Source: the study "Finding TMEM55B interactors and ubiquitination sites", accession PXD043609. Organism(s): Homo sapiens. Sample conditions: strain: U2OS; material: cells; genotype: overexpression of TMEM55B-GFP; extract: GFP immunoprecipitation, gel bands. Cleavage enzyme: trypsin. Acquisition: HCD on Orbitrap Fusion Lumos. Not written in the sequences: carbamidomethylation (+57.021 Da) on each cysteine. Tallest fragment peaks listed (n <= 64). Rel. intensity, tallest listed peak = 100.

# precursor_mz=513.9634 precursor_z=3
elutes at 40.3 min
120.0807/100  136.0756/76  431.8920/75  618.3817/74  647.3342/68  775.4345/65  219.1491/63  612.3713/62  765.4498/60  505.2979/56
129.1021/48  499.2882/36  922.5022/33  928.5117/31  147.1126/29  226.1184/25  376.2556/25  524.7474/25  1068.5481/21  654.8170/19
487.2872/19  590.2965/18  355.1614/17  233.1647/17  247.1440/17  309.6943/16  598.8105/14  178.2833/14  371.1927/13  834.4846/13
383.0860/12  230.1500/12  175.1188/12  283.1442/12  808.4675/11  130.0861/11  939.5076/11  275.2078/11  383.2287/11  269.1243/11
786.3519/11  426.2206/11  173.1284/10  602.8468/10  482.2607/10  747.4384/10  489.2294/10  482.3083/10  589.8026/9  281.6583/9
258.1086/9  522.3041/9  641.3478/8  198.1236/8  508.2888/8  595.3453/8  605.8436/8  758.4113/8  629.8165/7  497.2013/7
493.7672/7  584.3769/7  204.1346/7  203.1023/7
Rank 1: KLQEIYFIETKK
Confidence: confident
Mods: none | Chemical formula: C73H118N16O20 | Monoisotopic mass: 1538.8708 Da | Precursor error: -1.6 ppm | Bonds covered: 8 of 11 | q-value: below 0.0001 | Taxon: Homo sapiens | Residues whose order the peaks leave open: K1-E4
Explained peaks:
120.0807	imm. F
129.1021	y1-H2O
130.0861	y1-NH3
136.0756	imm. Y
147.1126	y1
230.1500	internal-TK
258.1086	internal-QE
275.2078	y2
309.6943	y5^2+
371.1927	internal-LQE
376.2556	y3
383.2287	y6^2+
482.2607	b4-NH3
487.2872	y4-H2O
499.2882	b4
505.2979	y4
508.2888	p-NH3^3+
584.3769	a5
595.3453	b5-NH3
612.3713	b5
618.3817	y5
747.4384	y6-H2O
758.4113	b6-NH3
765.4498	y6
775.4345	b6
922.5022	b7
928.5117	y7